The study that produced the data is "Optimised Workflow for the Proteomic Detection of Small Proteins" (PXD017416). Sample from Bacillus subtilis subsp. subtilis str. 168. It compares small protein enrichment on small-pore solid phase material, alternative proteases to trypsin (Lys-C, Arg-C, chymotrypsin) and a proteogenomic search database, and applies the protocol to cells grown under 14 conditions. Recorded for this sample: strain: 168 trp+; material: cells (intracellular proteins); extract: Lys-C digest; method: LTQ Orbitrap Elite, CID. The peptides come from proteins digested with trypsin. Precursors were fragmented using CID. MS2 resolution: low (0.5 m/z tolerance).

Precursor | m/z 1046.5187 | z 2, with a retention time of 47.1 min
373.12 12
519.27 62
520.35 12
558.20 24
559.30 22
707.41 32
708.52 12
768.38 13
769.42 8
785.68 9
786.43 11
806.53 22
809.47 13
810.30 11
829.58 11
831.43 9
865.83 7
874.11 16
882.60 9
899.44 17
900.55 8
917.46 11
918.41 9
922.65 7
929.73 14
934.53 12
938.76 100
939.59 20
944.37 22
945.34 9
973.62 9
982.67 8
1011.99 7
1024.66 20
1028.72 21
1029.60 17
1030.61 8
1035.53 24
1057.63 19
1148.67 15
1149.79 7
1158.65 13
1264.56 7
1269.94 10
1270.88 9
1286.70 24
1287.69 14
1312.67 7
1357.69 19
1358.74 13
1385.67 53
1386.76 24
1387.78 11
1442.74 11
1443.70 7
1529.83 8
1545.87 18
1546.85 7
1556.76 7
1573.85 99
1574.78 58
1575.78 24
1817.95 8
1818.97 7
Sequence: TDEEARELLTQVGMPFQK
Probability: 99%
Other possibilities: none close
Molecular formula: C90H146N24O31S; Error: -3.7 ppm; Cleavages seen: 13 of 17; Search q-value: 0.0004; Specificity: one end was not made by the enzyme
What each peak is:
373.12 12 ?
519.27 62 y4
520.35 12 y4 isotope
558.20 24 ?
559.30 22 ?
707.41 32 y6
708.52 12 y6 isotope
768.38 13 ?
769.42 8 ?
785.68 9 ?
786.43 11 ?
806.53 22 y7
809.47 13 y14 2+
810.30 11 ?
829.58 11 ?
831.43 9 b7
865.83 7 ?
874.11 16 y15 2+
882.60 9 ?
899.44 17 ?
900.55 8 ?
917.46 11 y8-NH3
918.41 9 ?
922.65 7 ?
929.73 14 y16-H2O 2+
934.53 12 y8
938.76 100 y16 2+
939.59 20 ?
944.37 22 b8
945.34 9 b8 isotope
973.62 9 b17 2+
982.67 8 ?
1011.99 7 ?
1024.66 20 ?
1028.72 21 ?
1029.60 17 ?
1030.61 8 ?
1035.53 24 y9
1057.63 19 b9
1148.67 15 y10
1149.79 7 y10 isotope
1158.65 13 b10
1264.56 7 ?
1269.94 10 ?
1270.88 9 ?
1286.70 24 b11
1287.69 14 b11 isotope
1312.67 7 ?
1357.69 19 ?
1358.74 13 ?
1385.67 53 b12
1386.76 24 b12 isotope
1387.78 11 ?
1442.74 11 b13
1443.70 7 b13 isotope
1529.83 8 y13-NH3
1545.87 18 ?
1546.85 7 ?
1556.76 7 b14-NH3
1573.85 99 b14
1574.78 58 b14 isotope
1575.78 24 ?
1817.95 8 b16
1818.97 7 b16 isotope